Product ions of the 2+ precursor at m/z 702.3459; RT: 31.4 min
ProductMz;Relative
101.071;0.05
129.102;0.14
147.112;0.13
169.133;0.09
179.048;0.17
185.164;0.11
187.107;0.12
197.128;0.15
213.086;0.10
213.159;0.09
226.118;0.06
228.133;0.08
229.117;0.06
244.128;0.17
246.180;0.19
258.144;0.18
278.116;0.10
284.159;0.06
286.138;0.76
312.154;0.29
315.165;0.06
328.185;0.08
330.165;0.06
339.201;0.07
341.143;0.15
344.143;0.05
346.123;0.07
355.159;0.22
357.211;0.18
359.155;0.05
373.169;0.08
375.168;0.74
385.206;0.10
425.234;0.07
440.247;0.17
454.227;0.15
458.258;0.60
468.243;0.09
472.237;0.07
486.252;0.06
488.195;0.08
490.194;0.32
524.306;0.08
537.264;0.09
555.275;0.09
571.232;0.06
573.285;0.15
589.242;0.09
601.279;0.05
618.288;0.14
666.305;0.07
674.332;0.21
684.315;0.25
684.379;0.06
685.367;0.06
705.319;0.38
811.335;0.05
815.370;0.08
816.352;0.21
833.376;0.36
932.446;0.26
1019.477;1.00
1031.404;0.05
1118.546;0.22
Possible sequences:
- GDIVSVQSC[Carbamidomethyl]PDVK, 99%
PTMs: carbamidomethylation on C9
Molecular formula: C58H98N16O22S
Monoisotopic mass: 1402.6762 Da
Precursor mass error: +0.7 ppm
Protein match: vesicle-fusing ATPase (LOC116302752, A0A6P8IMB3)
Observed mass: 1402.677 Da
Peptide ends: one end was not made by the enzyme
Order not shown by the fragments: G1-I3, P10-D11
Assigned peaks: y9 (1019.477); b3 (286.138); y4 (458.258); y6 (705.319); y7 (833.376); int(PDV) (312.154); y8 (932.446); y10 (1118.546); y7-NH3 (816.352); y2 (246.180); a4 (357.211); a3 (258.144); y4-H2O (440.247); b5-H2O (454.227); y5 (618.288); y1-H2O (129.102); y1 (147.112); int(VS) (187.107); int(IV-CO) (185.164); b4 (385.206); int(PD) (213.086); int(IV) (213.159); y7-H2O (815.370); int(DIV) (328.185); int(VQ) (228.133); b5 (472.237); int(DI) (229.117); int(SVQ) (315.165); Q immonium (101.071)

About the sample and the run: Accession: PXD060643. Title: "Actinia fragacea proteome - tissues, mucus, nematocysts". The sample under study is from Actinia fragacea. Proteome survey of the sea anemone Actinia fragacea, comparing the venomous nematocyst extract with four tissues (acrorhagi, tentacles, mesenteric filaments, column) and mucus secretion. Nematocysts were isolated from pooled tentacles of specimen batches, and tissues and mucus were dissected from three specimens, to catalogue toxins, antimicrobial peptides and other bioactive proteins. Sample conditions: extract: SDT buffer protein extract, trypsin digest. Digestion of the proteins employed trypsin. Data acquired on Q Exactive HF.